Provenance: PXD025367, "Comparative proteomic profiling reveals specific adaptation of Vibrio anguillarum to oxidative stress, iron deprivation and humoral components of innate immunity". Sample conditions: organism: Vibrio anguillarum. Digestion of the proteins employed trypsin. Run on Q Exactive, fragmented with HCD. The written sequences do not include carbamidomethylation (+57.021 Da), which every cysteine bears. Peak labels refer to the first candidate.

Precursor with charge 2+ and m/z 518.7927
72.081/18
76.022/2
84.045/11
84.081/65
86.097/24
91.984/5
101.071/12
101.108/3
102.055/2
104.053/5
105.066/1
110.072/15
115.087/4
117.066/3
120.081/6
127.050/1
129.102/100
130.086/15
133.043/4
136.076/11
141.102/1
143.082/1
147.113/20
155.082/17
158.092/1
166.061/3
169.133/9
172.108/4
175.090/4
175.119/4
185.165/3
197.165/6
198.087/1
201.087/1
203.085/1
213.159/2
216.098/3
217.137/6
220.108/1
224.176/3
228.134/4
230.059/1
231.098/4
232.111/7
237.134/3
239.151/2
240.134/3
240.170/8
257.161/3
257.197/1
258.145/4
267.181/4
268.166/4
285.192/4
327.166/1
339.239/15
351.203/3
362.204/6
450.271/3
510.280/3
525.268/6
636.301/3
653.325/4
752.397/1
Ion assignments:
ion	m/z
imm V	72.081
imm Q-NH3	84.045
imm K-NH3	84.081
imm L/I	86.097
imm Q	101.071
imm K	101.108
y1-H2O	129.102
y1-NH3	130.086
imm Y	136.076
y1	147.113
b1	172.108
y2-H2O	257.161
a2	257.197
y2-NH3	258.145
b2-H2O	267.181
b2-NH3	268.166
b2	285.192
y5^2	327.166
y3	362.204
p-NH3^2	510.280
y4	525.268
y5-NH3	636.301
y5	653.325
y6	752.397
Match: (carb)-KLVQYSQK (confidence 0.90)
Monoisotopic mass: 1035.5713 Da
Precursor error: -0.4 ppm
Share of listed intensity explained: 66%
Cleavages seen: 6 of 7
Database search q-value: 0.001
Neutral mass: 1035.571 Da
Residues the ladder does not order: S6-Q7